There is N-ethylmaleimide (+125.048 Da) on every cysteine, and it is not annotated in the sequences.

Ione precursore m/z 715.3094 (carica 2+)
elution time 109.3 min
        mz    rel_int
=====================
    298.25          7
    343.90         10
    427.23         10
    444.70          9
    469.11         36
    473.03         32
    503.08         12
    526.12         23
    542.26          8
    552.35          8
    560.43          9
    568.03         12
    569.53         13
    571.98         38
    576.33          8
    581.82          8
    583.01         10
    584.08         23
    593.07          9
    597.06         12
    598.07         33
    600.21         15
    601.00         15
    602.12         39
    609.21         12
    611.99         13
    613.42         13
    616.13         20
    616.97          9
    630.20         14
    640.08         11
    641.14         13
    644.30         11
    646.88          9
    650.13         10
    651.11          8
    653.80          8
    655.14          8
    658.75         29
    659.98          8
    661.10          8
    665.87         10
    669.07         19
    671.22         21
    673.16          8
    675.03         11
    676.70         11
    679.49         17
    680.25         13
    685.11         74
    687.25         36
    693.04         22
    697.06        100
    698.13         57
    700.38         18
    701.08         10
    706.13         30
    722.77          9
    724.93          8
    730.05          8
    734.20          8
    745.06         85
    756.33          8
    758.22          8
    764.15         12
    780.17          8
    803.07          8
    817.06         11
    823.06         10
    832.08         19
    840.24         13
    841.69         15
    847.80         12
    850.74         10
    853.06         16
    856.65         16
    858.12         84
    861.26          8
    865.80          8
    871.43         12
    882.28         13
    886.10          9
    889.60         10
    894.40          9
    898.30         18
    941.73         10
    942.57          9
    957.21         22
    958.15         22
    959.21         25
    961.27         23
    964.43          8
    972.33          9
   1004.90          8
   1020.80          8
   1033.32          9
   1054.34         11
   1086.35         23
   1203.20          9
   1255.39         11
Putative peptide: DCEVLFEYMR, 0.99
Modifications: only the fixed ones
Formula: C63H92N14O20S2
Calculated mass: 1428.6054 Da
Bond coverage: 7 of 9
Precursor neutral mass: 1428.604 Da
Fragment matches: 343.90 b2, 469.11 y3, 473.03 b3, 571.98 b4, 598.07 y4, 685.11 b5, 706.13 precursor-H2O²⁺, 745.06 y5, 832.08 b6, 858.12 y6, 957.21 y7, 961.27 b7, 1086.35 y8, 1255.39 b9

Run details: Peptides were generated by digestion with trypsin. Data were collected with CID fragmentation on Orbitrap Fusion Lumos. Low-resolution MS/MS; allow 0.5 m/z on fragment masses.